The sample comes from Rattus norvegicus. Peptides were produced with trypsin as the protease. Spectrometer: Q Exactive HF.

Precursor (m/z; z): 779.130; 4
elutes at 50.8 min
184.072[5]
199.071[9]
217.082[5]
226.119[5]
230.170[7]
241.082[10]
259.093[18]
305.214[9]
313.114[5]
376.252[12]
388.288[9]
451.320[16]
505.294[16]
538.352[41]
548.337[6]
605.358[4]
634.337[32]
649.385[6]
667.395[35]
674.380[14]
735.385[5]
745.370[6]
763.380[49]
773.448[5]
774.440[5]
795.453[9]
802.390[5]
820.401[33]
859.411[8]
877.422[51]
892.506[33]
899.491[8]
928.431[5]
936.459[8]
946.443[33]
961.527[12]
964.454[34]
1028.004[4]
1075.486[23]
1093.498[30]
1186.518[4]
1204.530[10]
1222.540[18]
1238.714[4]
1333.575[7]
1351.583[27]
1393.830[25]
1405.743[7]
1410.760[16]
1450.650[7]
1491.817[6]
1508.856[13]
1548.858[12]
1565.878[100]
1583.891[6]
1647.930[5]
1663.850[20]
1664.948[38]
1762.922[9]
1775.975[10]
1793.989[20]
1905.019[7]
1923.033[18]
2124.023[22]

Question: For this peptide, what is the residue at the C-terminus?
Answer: The residue is lysine (K).

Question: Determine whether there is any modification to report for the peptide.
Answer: Yes. What should be reported: a TMTpro tag on the N-terminus, a TMTpro tag on K14, phosphorylation on S15 and a TMTpro tag on K20.

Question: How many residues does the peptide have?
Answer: Length: 20 residues.

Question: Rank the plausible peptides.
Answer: [TMTpro]-AEEEGGSEEEVGDK[TMTpro]S[Phospho]PQESK[TMTpro], confident, 99%

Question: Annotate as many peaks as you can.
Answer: int. SE-H2O 199.071; int. SE 217.082; int. PQ 226.119; int. EE-H2O 241.082; int. EE 259.093; whole tag 305.214; b1 376.252; y1 451.320; b2 505.294; y2 538.352; int. DK[TMTpro] 548.337; int. GDK[TMTpro] 605.358; b3 634.337; y3-H2O 649.385; y3 667.395; a4 735.385; b4-H2O 745.370; b4 763.380; y4 795.453; b5-H2O 802.390; b5 820.401; b6-H2O 859.411; b6 877.422; y5 892.506; a7 936.459; b7-H2O 946.443; y6-H3PO4 961.527; b7 964.454; b14^2 1028.004; b8-H2O 1075.486; b8 1093.498; b9-H2O 1204.530; b9 1222.540; b10-H2O 1333.575; b10 1351.583; y7-H3PO4 1393.830; b11 1450.650; y7 1491.817; y8-H3PO4 1508.856; y9-H3PO4 1565.878; y9 1663.850; y10-H3PO4 1664.948; y10 1762.922; y11-H3PO4 1793.989; y12-H3PO4 1923.033; b15-H3PO4 2124.023

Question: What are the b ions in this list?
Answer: b1, b2, b3, b4, b5, b6, b7, b8, b9, b10, b11 and b14.

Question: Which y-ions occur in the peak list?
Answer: y1, y2, y3, y4, y5, y7, y9 and y10.

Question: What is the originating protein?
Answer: Neurofilament medium polypeptide (Nefm, P12839), residues 707 to 726.